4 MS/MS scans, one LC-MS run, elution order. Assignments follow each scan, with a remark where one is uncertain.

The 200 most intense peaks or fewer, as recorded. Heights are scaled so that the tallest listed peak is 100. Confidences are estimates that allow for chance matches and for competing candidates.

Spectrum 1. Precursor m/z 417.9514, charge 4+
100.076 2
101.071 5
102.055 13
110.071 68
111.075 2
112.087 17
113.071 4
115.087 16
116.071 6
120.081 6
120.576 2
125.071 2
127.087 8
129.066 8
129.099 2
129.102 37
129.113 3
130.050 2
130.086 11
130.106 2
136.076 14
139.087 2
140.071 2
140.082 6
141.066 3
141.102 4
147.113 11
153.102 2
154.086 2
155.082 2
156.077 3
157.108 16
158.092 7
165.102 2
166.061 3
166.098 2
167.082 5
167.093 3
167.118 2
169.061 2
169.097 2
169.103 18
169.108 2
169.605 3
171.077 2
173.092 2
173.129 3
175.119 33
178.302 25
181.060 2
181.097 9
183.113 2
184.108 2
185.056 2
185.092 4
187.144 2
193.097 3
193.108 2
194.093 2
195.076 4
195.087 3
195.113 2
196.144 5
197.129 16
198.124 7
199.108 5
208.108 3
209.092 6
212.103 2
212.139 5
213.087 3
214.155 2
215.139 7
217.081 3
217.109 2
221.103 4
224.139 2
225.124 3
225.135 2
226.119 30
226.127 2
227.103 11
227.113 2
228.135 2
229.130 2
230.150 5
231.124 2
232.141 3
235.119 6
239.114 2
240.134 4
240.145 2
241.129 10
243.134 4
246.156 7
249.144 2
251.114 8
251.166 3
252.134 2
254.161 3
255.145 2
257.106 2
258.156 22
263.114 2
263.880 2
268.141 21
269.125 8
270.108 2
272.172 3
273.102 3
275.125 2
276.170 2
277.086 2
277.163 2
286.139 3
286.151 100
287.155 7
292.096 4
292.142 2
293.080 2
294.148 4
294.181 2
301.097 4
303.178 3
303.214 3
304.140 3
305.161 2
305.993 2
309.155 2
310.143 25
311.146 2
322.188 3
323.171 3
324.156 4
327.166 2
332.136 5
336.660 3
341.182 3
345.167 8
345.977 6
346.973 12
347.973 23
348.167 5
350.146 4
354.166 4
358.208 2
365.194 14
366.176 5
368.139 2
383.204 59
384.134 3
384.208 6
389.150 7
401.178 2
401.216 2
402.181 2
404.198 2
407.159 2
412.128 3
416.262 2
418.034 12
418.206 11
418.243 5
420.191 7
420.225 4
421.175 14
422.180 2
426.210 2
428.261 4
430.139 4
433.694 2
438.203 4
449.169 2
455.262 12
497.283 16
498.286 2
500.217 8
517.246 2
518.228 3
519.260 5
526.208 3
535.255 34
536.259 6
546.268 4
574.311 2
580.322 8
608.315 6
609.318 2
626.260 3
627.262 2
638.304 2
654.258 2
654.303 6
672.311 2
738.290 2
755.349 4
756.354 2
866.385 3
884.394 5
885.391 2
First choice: REPPQIEM[Oxidation]HPQM[Dioxidation]K
Reliability: high
PTMs: oxidation on M8 and dioxidation on M12
Theoretical neutral mass: 1667.7760 Da
Source protein: Basement membrane-specific heparan sulfate proteoglycan core protein (O3P69_003490, A0AAW0UMJ9)
Stretches of unproven order: R1-E2, P4-Q5, I6-M8
Fragment ions:
101.071	immonium Q
102.055	immonium E
110.071	immonium H
111.075	immonium H isotope
112.087	immonium R-NH3
129.102	y1-H2O
129.113	a1
130.086	y1-NH3
147.113	y1
258.156	a2
268.141	b2-H2O
269.125	b2-NH3
286.151	b2
287.155	b2 isotope
310.143	y2
311.146	y2 isotope
323.171	PPQ internal
324.156	EPP internal
336.660	y5++
365.194	b3-H2O
366.176	b3-NH3
383.204	b3
384.208	b3 isotope
389.150	PQM[Dioxidation] internal
420.191	y3-H2O
421.175	y3-NH3
422.180	y3-NH3 isotope
438.203	y3
517.246	y4-H2O
518.228	y4-NH3
526.208	HPQM[Dioxidation] internal
535.255	y4
536.259	y4 isotope
580.322	a5
608.315	b5
609.318	b5 isotope
672.311	y5
755.349	y6-CH4SO
756.354	y6-CH4SO isotope
884.394	y7-CH4SO
885.391	y7-CH4SO isotope

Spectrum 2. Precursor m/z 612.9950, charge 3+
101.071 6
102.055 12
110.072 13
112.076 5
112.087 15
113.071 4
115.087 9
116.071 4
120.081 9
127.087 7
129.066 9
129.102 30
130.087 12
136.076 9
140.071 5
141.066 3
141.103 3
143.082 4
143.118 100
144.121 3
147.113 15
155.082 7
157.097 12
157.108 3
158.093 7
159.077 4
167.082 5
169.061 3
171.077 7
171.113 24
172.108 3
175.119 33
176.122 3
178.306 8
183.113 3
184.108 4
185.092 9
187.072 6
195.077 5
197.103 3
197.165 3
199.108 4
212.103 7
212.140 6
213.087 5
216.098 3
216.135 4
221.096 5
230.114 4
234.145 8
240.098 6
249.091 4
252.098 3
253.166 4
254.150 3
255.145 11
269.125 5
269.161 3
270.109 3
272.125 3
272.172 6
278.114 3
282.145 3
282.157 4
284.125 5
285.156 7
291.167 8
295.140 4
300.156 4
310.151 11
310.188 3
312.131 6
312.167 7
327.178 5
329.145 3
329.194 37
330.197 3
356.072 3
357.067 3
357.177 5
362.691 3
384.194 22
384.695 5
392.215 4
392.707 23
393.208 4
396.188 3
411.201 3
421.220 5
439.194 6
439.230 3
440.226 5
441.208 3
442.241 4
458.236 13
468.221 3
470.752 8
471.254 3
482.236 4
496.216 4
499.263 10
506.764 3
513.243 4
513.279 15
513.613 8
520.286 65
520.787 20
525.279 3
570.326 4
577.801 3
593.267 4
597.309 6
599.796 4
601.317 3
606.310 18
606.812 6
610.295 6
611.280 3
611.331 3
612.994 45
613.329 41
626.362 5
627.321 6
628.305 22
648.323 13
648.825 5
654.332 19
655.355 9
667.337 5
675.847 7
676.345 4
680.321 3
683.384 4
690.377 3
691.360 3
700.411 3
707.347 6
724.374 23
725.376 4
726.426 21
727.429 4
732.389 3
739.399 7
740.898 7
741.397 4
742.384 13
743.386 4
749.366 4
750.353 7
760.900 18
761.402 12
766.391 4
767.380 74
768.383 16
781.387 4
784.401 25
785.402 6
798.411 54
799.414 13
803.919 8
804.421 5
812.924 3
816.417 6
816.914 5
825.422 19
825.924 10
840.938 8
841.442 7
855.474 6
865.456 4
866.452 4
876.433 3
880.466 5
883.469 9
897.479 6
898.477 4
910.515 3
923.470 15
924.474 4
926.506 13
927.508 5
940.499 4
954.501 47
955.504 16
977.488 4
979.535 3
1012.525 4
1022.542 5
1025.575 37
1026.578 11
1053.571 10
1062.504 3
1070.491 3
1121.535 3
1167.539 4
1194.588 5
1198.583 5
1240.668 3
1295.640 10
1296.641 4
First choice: GIEGLRGDVGVP[Oxidation]GREGPR
Reliability: moderate
Fragment ions:
102.055	immonium E
112.087	immonium R-NH3
127.087	GP-CO internal
129.102	VG-CO internal
143.082	P[Oxidation]G-CO internal
143.118	a2
144.121	a2 isotope
155.082	GP internal
157.097	VG internal
157.108	y1-H2O
158.093	y1-NH3
159.077	EG-CO internal
169.061	EG-H2O internal
171.077	P[Oxidation]G internal
171.113	b2
175.119	y1
176.122	y1 isotope
187.072	EG internal
255.145	y2-NH3
272.125	GDV internal
272.172	y2
282.145	b3-H2O
284.125	EGP internal
300.156	b3
312.167	y3-NH3
327.178	y6-H2O++
329.145	GDVG internal
329.194	y3
330.197	y3 isotope
357.177	b4
384.194	y7-NH3++
384.695	y7-NH3++ isotope
392.707	y7++
393.208	y7++ isotope
440.226	y4-H2O
441.208	y4-NH3
442.241	y8++
458.236	y4
470.752	y9++
471.254	y9++ isotope
513.243	P[Oxidation]GREG internal
513.279	y15+++
513.613	y15+++ isotope
520.286	y10++
520.787	y10++ isotope
577.801	y11++
597.309	y5-NH3
606.310	y12++
606.812	y12++ isotope
610.295	P[Oxidation]GREGP internal
612.994	precursor+++
613.329	precursor+++ isotope
626.362	b6
654.332	y6-NH3
675.847	y13-NH3++
676.345	y13-NH3++ isotope
683.384	b7
690.377	b14++
732.389	y14-NH3++
740.898	y14++
741.397	y14++ isotope
760.900	y15-NH3++
761.402	y15-NH3++ isotope
766.391	y7-H2O
767.380	y7-NH3
768.383	y7-NH3 isotope
781.387	b8-NH3
784.401	y7
785.402	y7 isotope
798.411	b8
799.414	b8 isotope
825.422	y16-NH3++
825.924	y16-NH3++ isotope
866.452	y8-NH3
883.469	y8
897.479	b9
898.477	b9 isotope
923.470	y9-NH3
924.474	y9-NH3 isotope
926.506	a10
927.508	a10 isotope
940.499	y9
954.501	b10
955.504	b10 isotope
1022.542	y10-NH3
1025.575	a11
1026.578	a11 isotope
1053.571	b11
1194.588	y12-NH3

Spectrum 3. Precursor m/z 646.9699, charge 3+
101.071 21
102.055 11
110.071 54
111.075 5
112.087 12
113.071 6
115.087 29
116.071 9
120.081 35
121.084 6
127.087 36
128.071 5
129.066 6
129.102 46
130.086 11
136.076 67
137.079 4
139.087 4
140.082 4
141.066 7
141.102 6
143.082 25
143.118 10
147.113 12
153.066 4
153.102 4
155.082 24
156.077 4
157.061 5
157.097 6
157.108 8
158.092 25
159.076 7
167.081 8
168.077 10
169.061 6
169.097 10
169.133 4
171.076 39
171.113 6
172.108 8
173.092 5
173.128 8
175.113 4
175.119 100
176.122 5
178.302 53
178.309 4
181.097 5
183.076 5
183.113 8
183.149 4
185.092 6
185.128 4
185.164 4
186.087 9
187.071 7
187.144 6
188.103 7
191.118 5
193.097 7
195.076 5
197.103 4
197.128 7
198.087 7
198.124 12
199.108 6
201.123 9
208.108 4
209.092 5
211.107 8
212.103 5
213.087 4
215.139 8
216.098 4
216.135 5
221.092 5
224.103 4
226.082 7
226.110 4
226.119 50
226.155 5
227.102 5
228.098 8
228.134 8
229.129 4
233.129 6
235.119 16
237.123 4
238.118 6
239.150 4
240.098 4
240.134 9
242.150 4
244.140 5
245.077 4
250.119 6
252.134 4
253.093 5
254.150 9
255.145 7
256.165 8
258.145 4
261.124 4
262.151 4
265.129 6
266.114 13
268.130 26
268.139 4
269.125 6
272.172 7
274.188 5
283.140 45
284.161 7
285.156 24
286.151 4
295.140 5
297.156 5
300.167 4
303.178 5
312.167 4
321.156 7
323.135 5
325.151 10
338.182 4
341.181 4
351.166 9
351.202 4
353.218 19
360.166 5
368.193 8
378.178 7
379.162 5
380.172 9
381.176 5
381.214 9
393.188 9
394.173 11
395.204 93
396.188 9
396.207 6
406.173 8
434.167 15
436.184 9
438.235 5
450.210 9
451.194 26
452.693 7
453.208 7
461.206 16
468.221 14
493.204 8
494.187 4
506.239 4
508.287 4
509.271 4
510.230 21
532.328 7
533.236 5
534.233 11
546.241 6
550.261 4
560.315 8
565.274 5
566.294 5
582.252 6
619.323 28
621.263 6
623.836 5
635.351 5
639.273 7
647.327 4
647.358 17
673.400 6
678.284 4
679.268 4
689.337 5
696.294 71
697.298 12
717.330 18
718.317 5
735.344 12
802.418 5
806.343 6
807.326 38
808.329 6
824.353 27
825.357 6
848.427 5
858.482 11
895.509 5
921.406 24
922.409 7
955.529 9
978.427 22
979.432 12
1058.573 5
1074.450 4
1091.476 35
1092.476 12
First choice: QGPQGPP[Oxidation]GLP[Oxidation]GPQGEDGYR
Reliability: moderate
Fragment ions:
101.071	a1
102.055	immonium E
112.087	immonium R-NH3
127.087	GP-CO internal
136.076	immonium Y
137.079	immonium Y isotope
143.082	P[Oxidation]G-CO internal
143.118	GL-CO internal
155.082	GP internal
157.108	y1-H2O
158.092	a2
159.076	GE-CO internal
168.077	b2-H2O
169.061	b2-NH3
171.076	P[Oxidation]G internal
171.113	GL internal
175.119	y1
176.122	y1 isotope
183.113	PP[Oxidation]-CO internal
186.087	b2
187.071	GE internal
193.097	GY-CO internal
198.124	PQ-CO internal
211.107	PP[Oxidation] internal
221.092	GY internal
226.119	PQ internal
245.077	ED internal
255.145	a3
265.129	b3-H2O
266.114	b3-NH3
268.130	GPP[Oxidation] internal
283.140	b3
284.161	P[Oxidation]GL internal
321.156	y2-NH3
325.151	GPP[Oxidation]G internal
338.182	y2
341.181	GLP[Oxidation]G internal
378.178	y3-NH3
381.214	PP[Oxidation]GL internal
393.188	b4-H2O
394.173	b4-NH3
395.204	y3
396.188	QGPP[Oxidation] internal
396.207	y3 isotope
450.210	b5-H2O
451.194	b5-NH3
452.693	y8-NH3++
453.208	P[Oxidation]GPQG internal
461.206	y8++
468.221	b5
493.204	y4-NH3
510.230	y4
546.241	y10++
550.261	PQGPP[Oxidation]G internal
565.274	b6
582.252	P[Oxidation]GPQGE internal
621.263	y5-H2O
639.273	y5
678.284	y6-H2O
679.268	y6-NH3
696.294	y6
697.298	y6 isotope
717.330	b8-H2O
718.317	b8-NH3
735.344	b8
806.343	y7-H2O
807.326	y7-NH3
808.329	y7-NH3 isotope
824.353	y7
825.357	y7 isotope
848.427	b9
921.406	y8
922.409	y8 isotope
978.427	y9
979.432	y9 isotope
1074.450	y10-NH3
1091.476	y10
1092.476	y10 isotope

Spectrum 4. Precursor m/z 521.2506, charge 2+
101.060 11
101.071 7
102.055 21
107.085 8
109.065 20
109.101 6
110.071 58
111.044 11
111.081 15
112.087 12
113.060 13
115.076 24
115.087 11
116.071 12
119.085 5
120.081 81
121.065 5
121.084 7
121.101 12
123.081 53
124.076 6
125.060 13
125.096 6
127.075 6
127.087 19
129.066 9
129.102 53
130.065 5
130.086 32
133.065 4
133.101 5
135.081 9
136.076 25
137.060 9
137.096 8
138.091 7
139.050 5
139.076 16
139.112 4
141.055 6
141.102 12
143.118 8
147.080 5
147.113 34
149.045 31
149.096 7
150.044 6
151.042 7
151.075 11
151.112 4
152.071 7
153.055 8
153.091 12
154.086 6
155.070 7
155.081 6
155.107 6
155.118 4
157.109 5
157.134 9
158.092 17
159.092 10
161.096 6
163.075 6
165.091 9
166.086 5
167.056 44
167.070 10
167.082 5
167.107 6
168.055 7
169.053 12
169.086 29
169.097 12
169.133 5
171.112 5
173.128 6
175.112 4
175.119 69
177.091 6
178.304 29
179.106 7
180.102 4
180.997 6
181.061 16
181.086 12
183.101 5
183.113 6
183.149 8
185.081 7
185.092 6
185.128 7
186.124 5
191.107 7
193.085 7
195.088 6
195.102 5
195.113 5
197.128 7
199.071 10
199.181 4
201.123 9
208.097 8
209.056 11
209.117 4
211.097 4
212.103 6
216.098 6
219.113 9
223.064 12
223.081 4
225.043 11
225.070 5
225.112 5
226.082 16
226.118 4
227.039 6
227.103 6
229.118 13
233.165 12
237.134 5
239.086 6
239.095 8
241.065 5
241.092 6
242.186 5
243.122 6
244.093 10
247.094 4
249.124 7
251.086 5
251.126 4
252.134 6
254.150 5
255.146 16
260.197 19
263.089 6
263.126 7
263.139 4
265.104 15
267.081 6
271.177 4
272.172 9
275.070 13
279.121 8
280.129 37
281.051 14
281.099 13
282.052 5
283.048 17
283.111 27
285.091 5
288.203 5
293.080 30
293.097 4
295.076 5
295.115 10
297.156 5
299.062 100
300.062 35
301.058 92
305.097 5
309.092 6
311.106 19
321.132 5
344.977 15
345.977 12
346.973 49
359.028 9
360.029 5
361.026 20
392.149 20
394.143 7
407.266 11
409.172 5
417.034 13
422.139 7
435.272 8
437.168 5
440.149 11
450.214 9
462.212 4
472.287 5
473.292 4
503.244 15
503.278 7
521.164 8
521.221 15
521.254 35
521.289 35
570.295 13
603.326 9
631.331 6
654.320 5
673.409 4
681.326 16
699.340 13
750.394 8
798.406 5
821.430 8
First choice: ENVEM[Dioxidation]FLK
Reliability: low
Fragment ions:
102.055	a1
120.081	immonium F
121.084	immonium F isotope
129.102	y1-H2O
130.086	y1-NH3
147.113	y1
216.098	a2
226.082	b2-H2O
242.186	y2-H2O
244.093	b2
260.197	y2
407.266	y3
570.295	y4
681.326	y5-H2O
699.340	y5
798.406	y6

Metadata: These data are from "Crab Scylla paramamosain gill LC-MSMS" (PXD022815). Sample: Scylla paramamosain. Digestion was done with trypsin. Setup: Orbitrap Fusion Lumos, HCD.